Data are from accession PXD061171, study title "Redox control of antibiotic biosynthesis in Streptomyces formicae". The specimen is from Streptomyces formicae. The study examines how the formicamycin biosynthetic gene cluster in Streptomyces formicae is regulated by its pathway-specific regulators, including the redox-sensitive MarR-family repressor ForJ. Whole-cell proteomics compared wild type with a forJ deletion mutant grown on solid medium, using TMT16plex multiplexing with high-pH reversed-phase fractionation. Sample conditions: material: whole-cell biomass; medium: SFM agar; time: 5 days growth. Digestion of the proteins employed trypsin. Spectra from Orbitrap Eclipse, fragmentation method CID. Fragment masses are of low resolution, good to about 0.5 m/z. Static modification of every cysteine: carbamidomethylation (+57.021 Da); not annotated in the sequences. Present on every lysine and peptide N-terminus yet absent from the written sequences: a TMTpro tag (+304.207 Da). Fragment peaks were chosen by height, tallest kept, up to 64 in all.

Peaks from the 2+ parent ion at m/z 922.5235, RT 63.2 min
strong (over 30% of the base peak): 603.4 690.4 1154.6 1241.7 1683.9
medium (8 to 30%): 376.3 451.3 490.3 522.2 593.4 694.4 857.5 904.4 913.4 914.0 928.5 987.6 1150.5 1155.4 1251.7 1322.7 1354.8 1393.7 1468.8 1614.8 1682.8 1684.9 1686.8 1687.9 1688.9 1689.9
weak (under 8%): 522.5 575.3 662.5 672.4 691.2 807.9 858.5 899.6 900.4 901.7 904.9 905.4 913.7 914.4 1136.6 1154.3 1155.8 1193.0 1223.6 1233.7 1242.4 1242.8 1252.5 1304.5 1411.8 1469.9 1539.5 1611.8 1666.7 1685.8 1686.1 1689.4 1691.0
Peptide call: ANLSPEAYTAAK (firm, 99%)
PTMs: only the fixed ones | Theoretical neutral mass: 1843.0337 Da | Precursor mass error: -0.7 ppm | Intensity explained: 64% | Measured neutral mass: 1843.032 Da
Explained peaks: 376.3 is b(1); 451.3 is y(1); 490.3 is b(2); 522.2 is y(2); 593.4 is y(3); 603.4 is b(3); 662.5 is a(4); 672.4 is b(4)-H2O; 690.4 is b(4); 694.4 is y(4); 857.5 is y(5); 858.5 is y(5) M+1; 899.6 is b(6)-NH3; 913.4 is prec-H2O++; 928.5 is y(6); 987.6 is b(7); 1136.6 is y(8)-H2O; 1150.5 is b(8); 1154.6 is y(8); 1233.7 is b(9)-H2O; 1241.7 is y(9); 1251.7 is b(9); 1252.5 is b(9) M+1; 1322.7 is b(10); 1354.8 is y(10); 1393.7 is b(11); 1468.8 is y(11); 1469.9 is y(11) M+1